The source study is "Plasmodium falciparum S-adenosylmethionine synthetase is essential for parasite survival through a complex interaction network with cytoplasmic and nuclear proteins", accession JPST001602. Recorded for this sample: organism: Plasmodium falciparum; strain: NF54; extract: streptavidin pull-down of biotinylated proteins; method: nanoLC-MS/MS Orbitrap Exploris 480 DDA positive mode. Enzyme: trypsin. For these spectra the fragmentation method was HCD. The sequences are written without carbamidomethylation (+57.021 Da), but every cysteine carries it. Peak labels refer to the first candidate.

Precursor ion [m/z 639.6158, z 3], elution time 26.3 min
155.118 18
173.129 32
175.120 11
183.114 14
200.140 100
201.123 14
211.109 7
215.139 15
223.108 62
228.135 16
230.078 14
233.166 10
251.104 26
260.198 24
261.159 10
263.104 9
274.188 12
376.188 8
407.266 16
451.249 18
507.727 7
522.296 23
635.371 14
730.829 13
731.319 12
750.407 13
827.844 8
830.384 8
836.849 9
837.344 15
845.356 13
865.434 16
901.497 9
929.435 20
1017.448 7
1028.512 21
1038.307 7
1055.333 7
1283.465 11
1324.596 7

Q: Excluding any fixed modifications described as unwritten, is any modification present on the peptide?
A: Nope.

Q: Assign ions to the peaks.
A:
260.20  y2
407.27  y3
522.30  y4
750.41  y6
865.43  y7
845.36  y14^2
228.14  b2
836.85  y14-NH3^2
211.11  b2-NH3
200.14  a2
376.19  internal IDF
837.34  y14-NH3^2 isotope

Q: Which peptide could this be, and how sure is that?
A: NINDHDNDNDDIDFIK - near certain

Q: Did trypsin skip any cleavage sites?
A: Zero missed sites.

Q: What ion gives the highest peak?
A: The annotation at m/z 200.140 is a2, which stands for the first 2 residues (NI), charge 1+, minus CO.

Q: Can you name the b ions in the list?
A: b2.

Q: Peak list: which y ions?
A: y2, y3, y4, y6, y7 and y14.